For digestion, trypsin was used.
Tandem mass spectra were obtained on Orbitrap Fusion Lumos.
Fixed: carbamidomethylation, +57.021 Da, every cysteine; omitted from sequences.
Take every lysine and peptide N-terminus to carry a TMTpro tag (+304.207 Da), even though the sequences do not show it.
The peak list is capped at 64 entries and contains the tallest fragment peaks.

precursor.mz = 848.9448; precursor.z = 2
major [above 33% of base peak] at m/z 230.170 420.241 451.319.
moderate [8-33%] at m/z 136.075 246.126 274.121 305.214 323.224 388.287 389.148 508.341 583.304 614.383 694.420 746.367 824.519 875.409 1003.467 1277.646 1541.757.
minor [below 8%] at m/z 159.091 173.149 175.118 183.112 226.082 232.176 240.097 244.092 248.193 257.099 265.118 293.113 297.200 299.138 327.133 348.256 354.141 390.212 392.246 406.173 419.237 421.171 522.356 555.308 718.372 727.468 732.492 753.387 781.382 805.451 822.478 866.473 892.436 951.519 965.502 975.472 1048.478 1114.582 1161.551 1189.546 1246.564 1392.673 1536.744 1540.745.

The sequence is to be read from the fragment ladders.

With m/z 848.9448 and charge 2+, the precursor has a neutral mass of 1695.875 Da.

The y series goes from the C-terminus, and its starting value is water plus a proton (19.018):
y1 451.319: +432.301 = K(+304.21)
y2 508.341: +57.022 = G
y3 694.420: +186.079 = W
y4 822.478: +128.058 = Q
y5 951.519: +129.041 = E
y6 1114.582: +163.063 = Y
y7 1277.646: +163.064 = Y
Final y -> MH+: 419.24 = tentatively D, after taking off the terminal +304.21

b ladder (N-terminus first), start = proton (1.007):
b1 420.241: +419.234 = tentatively D, after taking off the terminal +304.21
b2 583.304: +163.063 = Y
b3 746.367: +163.063 = Y
b4 875.409: +129.042 = E
b5 1003.467: +128.058 = Q
b6 1189.546: +186.079 = W
b7 1246.564: +57.018 = G
Beyond the last b ion, up to the whole peptide (MH+, less water): 432.31 = K(+304.21)

From these steps alone: {419.234}YYEQWGK.

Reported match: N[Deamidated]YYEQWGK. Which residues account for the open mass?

[TMTpro]-N[Deamidated] weighs 419.234, for the gap of 419.234.
Peptide mass: 1695.875 Da (calculated).

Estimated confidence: 99%
Explained peaks: 451.319 (y1); 508.341 (y2); 694.420 (y3); 822.478 (y4); 951.519 (y5); 1114.582 (y6); 1277.646 (y7); 420.241 (b1); 583.304 (b2); 746.367 (b3); 875.409 (b4); 1003.467 (b5); 1189.546 (b6); 1246.564 (b7); 805.451 (y4-NH3); 392.246 (a1); 555.308 (a2); 718.372 (a3); 975.472 (a5); 1161.551 (a6); 265.118 (int(YE-CO)); 293.113 (int(YE)); 299.138 (int(YY-CO)); 327.133 (int(YY)); 421.171 (int(YEQ)); 136.075 (imm Y); 159.091 (imm W); 305.214 (cleaved tag)